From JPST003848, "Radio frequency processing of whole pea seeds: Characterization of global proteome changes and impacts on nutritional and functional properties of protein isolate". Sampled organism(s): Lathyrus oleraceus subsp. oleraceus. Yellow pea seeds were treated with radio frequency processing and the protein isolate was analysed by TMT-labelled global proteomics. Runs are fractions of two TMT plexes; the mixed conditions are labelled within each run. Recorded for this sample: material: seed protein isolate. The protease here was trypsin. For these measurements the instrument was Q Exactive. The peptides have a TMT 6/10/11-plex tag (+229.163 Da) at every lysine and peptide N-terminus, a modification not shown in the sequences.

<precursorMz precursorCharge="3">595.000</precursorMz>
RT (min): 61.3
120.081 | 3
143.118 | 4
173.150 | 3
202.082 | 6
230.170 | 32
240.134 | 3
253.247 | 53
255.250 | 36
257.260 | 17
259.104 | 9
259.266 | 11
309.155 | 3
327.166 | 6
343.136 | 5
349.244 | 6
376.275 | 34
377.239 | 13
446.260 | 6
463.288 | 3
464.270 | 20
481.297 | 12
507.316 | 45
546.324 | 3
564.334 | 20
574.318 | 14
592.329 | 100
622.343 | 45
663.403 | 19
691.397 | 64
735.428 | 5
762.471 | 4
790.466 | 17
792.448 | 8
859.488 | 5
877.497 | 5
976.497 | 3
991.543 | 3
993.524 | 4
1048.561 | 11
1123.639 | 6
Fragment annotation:
y1: 376.275
y2: 507.316
y3: 622.343
y4: 735.428
y5: 792.448
y7: 993.524
b1: 377.239
b2: 464.270
b3: 592.329
b4: 691.397
b5: 790.466
b6: 877.497
b7: 991.543
b8: 1048.561
y7-NH3: 976.497
b2-H2O: 446.260
b3-H2O: 574.318
b6-H2O: 859.488
a1: 349.244
a3: 564.334
a4: 663.403
a5: 762.471
internal-SN: 202.082
internal-SNG: 259.104
F immonium: 120.081
whole tag: 230.170
Ranking: {"FSQVVSNGLDMK": "confident"}
Calculated monoisotopic mass: 1781.9752 Da
Share of listed intensity explained: 75%
Precursor neutral mass: 1781.978 Da